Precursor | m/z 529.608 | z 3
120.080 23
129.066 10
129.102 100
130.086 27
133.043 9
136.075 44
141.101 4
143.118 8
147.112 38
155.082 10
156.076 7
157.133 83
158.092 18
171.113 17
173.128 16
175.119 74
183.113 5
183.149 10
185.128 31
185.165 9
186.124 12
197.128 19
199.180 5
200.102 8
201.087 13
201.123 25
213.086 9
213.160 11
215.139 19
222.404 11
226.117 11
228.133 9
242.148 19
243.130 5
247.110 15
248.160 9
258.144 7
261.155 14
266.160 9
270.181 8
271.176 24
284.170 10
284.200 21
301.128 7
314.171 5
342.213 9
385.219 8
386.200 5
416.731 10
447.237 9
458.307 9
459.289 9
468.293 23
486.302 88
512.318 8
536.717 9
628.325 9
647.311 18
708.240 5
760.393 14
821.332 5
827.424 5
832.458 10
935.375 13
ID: GKEAIEAQLAEYHK 99%
PTMs: none | Elemental formula: C70H111N19O23 | Monoisotopic mass: 1585.8100 Da | Matched intensity: 27% | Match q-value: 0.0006 | From protein: Kinetochore protein NDC80 homolog (Ndc80, Q9D0F1) | Position in protein: 404-417 | Organism: Mus musculus | Neutral mass: 1585.802 Da | Order taken from the database: G1-K2, E3-A4, I5-E6, A7-Q8, A10-E11
Ion assignments: 129.102 -> y1-H2O, 130.086 -> y1-NH3, 136.075 -> Imm-Y, 147.112 -> y1, 186.124 -> b2, 266.160 -> y2-H2O, 284.170 -> y2, 386.200 -> b4, 447.237 -> y3, 628.325 -> b6, 647.311 -> y5, 760.393 -> y6, 827.424 -> b8

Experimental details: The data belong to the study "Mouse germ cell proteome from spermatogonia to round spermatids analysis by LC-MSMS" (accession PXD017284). The sample material stems from Mus musculus. Conditions of this sample: material: male germ cells; fraction: fraction 2. Peptides were produced with trypsin as the protease. The instrument in this experiment was Q Exactive HF; ions were fragmented by HCD.